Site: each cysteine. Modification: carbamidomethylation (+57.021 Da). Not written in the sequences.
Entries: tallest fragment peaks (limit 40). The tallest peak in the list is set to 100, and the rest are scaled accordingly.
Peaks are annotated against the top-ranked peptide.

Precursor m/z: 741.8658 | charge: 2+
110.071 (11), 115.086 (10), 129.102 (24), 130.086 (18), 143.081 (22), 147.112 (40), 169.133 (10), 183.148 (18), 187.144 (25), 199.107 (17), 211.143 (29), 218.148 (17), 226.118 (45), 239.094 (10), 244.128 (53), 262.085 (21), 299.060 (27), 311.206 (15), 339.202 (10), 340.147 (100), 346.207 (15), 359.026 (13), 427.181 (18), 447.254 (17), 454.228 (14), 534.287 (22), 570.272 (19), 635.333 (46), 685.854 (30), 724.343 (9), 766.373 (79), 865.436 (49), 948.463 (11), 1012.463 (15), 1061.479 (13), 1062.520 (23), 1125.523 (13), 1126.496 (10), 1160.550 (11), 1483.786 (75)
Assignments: 115.086 (a2+), 129.102 (y1-H2O+), 130.086 (y1-NH3+), 143.081 (b2+), 147.112 (y1+), 218.148 (y2+), 226.118 (b3-H2O+), 244.128 (b3+), 262.085 (internal-NM[Oxidation]), 339.202 (b4-H2O+), 346.207 (y4+), 447.254 (y5+), 454.228 (b5-NH3+), 534.287 (y6+), 635.333 (y7+), 766.373 (y8+), 865.436 (y9+), 1062.520 (y11-CH4SO+)
Sequence: AATLNM[Oxidation]VMTSTGAAK - 99%
Mass error: -3.2 ppm
Explained intensity: 51%
Bond coverage: 10 of 14
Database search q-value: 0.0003
Order not shown by the fragments: L4-M6, G12-A13

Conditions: Proteolytic enzyme: trypsin. Spectrometer: Q Exactive. Charge deconvolution was applied to those fragments whose charge was readable.